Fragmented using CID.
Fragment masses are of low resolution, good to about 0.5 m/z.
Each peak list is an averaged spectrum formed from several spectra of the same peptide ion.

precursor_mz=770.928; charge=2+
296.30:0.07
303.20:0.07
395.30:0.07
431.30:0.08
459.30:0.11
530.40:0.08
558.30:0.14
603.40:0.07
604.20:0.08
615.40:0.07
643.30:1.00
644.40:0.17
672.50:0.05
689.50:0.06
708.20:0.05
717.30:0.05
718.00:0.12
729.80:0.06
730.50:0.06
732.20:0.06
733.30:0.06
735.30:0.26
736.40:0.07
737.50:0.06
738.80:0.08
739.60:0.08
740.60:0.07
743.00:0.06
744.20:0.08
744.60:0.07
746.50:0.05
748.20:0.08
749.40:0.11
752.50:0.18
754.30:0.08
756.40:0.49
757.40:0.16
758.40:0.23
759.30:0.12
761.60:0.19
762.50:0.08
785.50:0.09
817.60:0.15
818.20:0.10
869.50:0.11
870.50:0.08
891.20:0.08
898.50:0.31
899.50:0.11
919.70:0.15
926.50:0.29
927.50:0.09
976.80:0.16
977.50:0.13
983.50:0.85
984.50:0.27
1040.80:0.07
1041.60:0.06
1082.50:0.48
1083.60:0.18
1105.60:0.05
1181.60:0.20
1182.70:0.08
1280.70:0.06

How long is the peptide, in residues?
Residues: 14.

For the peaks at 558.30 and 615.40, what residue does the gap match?
Peak-to-peak difference 57.10; matches glycine (G), residue mass 57.02.

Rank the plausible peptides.
YPVVVGGLLPNEQR - firm

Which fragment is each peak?
| m/z | ion |
|---|---|
| 303.20 | y2 |
| 431.30 | a4 |
| 459.30 | b4 |
| 530.40 | a5 |
| 558.30 | b5 |
| 615.40 | b6 |
| 643.30 | y5 |
| 644.40 | y5 13C |
| 689.50 | y13++ |
| 756.40 | y6 |
| 757.40 | y6 13C |
| 785.50 | b8 |
| 869.50 | y7 |
| 898.50 | b9 |
| 899.50 | b9 13C |
| 926.50 | y8 |
| 927.50 | y8 13C |
| 977.50 | b10-H2O |
| 983.50 | y9 |
| 984.50 | y9 13C |
| 1082.50 | y10 |
| 1083.60 | y10 13C |
| 1181.60 | y11 |
| 1182.70 | y11 13C |
| 1280.70 | y12 |